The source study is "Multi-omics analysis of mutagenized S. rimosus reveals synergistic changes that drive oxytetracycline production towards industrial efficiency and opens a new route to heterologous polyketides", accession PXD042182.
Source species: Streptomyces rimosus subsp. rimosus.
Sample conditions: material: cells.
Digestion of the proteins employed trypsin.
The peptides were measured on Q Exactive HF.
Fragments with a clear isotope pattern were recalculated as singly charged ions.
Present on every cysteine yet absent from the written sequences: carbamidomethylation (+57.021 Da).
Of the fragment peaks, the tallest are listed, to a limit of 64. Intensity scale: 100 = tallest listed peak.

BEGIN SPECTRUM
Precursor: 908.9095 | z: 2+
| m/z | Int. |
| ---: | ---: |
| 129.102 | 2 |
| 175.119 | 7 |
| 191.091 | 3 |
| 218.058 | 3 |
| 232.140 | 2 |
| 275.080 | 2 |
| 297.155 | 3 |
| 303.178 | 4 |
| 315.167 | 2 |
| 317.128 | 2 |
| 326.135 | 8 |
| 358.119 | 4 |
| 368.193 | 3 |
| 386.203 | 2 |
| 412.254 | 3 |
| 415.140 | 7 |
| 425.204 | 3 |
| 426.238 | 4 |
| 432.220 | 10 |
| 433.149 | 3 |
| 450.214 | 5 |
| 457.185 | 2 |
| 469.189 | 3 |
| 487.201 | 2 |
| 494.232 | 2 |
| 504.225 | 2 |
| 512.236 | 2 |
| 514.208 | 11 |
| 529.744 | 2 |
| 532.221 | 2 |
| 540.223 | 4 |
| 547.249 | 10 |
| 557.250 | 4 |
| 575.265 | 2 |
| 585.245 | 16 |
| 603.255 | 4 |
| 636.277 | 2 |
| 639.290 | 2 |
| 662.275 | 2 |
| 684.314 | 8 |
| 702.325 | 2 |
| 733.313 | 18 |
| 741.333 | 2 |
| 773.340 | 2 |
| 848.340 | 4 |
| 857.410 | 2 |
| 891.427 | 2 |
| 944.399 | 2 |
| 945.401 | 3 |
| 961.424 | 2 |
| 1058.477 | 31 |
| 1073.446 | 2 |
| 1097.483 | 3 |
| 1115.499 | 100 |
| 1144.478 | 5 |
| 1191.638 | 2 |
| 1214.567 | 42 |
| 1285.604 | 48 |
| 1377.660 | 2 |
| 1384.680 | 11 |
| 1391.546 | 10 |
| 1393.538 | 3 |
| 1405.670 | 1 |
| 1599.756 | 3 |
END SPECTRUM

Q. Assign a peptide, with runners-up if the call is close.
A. GCGGTVAVGPLDADDEAGR
Estimated confidence: very strong

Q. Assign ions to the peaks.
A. 1115.499 [y11], 1285.604 [y13], 1214.567 [y12], 1058.477 [y10], 733.313 [y7], 585.245 [b7-H2O], 1384.680 [y14], 514.208 [b6-H2O], 547.249 [y5], 432.220 [y4], 684.314 [b8-H2O], 415.140 [b5-H2O], 175.119 [y1], 848.340 [y8], 603.255 [b7], 303.178 [y3], 1097.483 [y11-H2O], 433.149 [b5], 1599.756 [y17], 218.058 [b2], 662.275 [y6], 702.325 [b8], 944.399 [y9-NH3], 504.225 [a6], 512.236 [internal PLDAD], 961.424 [y9], 575.265 [a7], 275.080 [b3], 741.333 [b9-H2O], 532.221 [b6], 232.140 [y2], 315.167 [internal GGTV], 529.744 [y10++]

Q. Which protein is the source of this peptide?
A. 27 kDa antigen Cfp30B (SRIMR7_09965, A0ABY3YXH5), residues 93 to 111.

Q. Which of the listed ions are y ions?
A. y1, y2, y3, y4, y5, y6, y7, y8, y9, y10, y11, y12, y13, y14 and y17.